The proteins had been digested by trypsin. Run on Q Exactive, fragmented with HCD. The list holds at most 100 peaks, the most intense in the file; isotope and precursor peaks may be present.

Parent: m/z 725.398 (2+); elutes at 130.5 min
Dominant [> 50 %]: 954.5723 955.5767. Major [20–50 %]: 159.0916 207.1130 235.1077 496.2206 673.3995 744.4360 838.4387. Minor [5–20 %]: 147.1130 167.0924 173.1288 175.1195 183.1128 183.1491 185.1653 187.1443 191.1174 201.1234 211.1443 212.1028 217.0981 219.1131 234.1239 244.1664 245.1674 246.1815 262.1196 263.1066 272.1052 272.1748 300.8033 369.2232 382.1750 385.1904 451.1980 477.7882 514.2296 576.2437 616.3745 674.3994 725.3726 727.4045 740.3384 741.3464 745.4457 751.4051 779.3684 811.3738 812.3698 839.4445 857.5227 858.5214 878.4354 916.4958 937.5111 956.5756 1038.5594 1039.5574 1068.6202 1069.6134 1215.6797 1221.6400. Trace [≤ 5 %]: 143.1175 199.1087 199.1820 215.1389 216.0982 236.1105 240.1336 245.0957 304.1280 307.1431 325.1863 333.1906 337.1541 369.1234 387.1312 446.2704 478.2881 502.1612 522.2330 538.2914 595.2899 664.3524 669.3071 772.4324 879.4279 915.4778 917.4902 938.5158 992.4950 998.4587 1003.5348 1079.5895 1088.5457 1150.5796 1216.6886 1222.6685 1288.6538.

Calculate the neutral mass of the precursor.
Computed: 1448.781 Da. Method: (m/z − 1.00728) × 2.

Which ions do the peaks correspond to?
175.12: y1; 183.15: internal PL-CO; 187.14: internal LT-CO; 191.12: internal AF-CO; 207.11: a2; 211.14: internal PL; 212.10: internal NP; 215.14: internal LT; 217.10: b2-H2O; 219.11: internal AF; 234.12: internal FN-CO; 235.11: b2; 236.11: b2 13C; 262.12: internal FN; 325.19: internal NPL; 333.19: y3; 382.18: b3; 446.27: y4; 477.79: y10++; 478.29: y10++ 13C; 496.22: b4; 576.24: b5-NH3; 616.37: y6; 673.40: y7; 674.40: y7 13C; 727.40: y8-NH3; 744.44: y8; 745.45: y8 13C; 857.52: y9; 858.52: y9 13C; 954.57: y10; 955.58: y10 13C; 956.58: y10 13C2; 1068.62: y11; 1215.68: y12; 1216.69: y12 13C

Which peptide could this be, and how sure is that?
YAFNPLAGGLLTGR (99%)

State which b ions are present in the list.
b2, b3 and b4.

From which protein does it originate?
Aldo-keto reductase family 7 member A3 (Akr7a3, P38918), residues 191 to 204.

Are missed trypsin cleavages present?
No, none.

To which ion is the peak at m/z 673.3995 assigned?
At m/z 673.3995: y7, corresponding to the last 7 residues (GGLLTGR), charge 1+.